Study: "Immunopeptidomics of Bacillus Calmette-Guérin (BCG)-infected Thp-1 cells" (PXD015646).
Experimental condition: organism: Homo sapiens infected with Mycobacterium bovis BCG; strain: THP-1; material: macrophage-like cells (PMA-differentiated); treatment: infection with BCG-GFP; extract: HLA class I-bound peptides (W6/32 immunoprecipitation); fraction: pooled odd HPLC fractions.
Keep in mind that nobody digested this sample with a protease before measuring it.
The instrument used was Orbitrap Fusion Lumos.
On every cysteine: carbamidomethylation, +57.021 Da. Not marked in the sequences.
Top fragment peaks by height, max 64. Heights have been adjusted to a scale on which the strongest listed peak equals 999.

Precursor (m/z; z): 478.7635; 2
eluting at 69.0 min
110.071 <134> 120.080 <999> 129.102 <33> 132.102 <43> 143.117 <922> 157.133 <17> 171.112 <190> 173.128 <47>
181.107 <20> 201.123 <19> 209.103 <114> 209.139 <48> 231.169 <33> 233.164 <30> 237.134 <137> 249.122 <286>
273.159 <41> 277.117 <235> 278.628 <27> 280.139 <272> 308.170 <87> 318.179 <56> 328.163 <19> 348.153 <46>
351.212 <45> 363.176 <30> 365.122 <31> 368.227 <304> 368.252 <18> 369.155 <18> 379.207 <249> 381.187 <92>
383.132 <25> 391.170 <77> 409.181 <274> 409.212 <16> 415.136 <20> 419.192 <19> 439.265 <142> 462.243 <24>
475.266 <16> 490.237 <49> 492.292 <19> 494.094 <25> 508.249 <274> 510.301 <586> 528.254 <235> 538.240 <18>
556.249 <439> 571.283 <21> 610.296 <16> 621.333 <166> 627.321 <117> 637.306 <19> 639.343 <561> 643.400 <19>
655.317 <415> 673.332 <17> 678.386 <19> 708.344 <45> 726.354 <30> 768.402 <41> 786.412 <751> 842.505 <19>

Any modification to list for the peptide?
No modifications to list.

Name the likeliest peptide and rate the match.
{"GLFEAAHVL": "99%"}

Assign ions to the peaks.
132.102 y1 | 231.169 y2 | 368.227 y3 | 439.265 y4 | 510.301 y5 | 639.343 y6 | 786.412 y7 | 171.112 b2 | 318.179 b3 | 726.354 b7 | 621.333 y6-H2O | 768.402 y7-H2O | 571.283 b6-H2O | 708.344 b7-H2O | 143.117 a2 | 181.107 internal AH-CO | 209.103 internal AH | 209.139 internal HV-CO | 237.134 internal HV | 249.122 internal FE-CO | 277.117 internal FE | 280.139 internal AAH | 308.170 internal AHV | 348.153 internal FEA | 379.207 internal AAHV | 409.181 internal EAAH | 419.192 internal FEAA | 110.071 imm H | 120.080 imm F

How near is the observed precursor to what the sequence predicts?
m/z calculated: 478.7636. Resulting error: -0.3 ppm.

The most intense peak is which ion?
At m/z 120.080: imm F, corresponding to the immonium ion of phenylalanine.

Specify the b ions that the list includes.
b2, b3 and b7.

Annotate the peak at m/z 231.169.
m/z: 231.169 | Ion: y2 | Description: the last 2 residues (VL), charge 1+